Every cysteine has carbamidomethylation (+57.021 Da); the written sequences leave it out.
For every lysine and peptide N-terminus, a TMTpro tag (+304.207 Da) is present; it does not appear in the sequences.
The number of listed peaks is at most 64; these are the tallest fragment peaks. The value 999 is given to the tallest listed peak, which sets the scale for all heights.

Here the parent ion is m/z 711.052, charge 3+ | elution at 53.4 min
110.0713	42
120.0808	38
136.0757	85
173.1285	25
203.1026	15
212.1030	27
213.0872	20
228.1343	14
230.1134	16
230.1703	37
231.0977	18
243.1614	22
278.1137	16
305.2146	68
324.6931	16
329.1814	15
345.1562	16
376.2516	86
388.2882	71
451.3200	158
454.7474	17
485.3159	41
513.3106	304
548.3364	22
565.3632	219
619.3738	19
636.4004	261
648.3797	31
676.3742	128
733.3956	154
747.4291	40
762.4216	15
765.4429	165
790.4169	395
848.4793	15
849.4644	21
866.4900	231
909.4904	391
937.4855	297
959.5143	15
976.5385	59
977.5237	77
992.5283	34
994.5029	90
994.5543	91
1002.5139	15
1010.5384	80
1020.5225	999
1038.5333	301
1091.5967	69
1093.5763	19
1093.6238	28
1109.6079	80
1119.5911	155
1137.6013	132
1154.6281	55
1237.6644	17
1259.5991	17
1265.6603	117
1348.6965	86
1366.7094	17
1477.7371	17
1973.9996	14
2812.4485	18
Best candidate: AHYGGFTVQTEANK
Confidence: confident
Also possible: none
PTMs: only the fixed ones
Calculated monoisotopic mass: 2130.1355 Da
Intensity explained: 91%
Cleavages seen: 13 of 13
Species: Rattus norvegicus
Neutral mass: 2130.134 Da
Peak assignments: y1 at 451.32; y2 at 565.36; y3 at 636.40; y4 at 765.44; y5 at 866.49; y6 at 994.55; y7 at 1093.62; b1 at 376.25; b2 at 513.31; b3 at 676.37; b4 at 733.40; b5 at 790.42; b6 at 937.49; b7 at 1038.53; b8 at 1137.60; b9 at 1265.66; b10 at 1366.71; y2-NH3 at 548.34; y3-NH3 at 619.37; y4-H2O at 747.43; y5-H2O at 848.48; y5-NH3 at 849.46; y6-H2O at 976.54; y6-NH3 at 977.52; b7-H2O at 1020.52; b8-H2O at 1119.59; b10-H2O at 1348.70; b11-H2O at 1477.74; a2 at 485.32; a3 at 648.38; a5 at 762.42; a6 at 909.49; a7 at 1010.54; a8 at 1109.61; a9 at 1237.66; int. TE-CO at 203.10; int. QT-H2O at 212.10; int. TE-H2O at 213.09; int. VQ at 228.13; int. QT at 230.11; int. TE at 231.10; int. YGG at 278.11; int. TVQ at 329.18; immonium H at 110.07; immonium F at 120.08; immonium Y at 136.08; whole tag at 305.21

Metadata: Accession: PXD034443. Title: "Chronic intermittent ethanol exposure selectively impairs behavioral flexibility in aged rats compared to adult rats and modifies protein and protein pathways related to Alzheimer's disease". Taxonomy: Rattus norvegicus. The sample: material: hippocampus; time: young adult (8 weeks old at start); tmt mix: ethanol gavage and water gavage rats; fraction: 5. The digestion used trypsin. Instrument used: Q Exactive HF.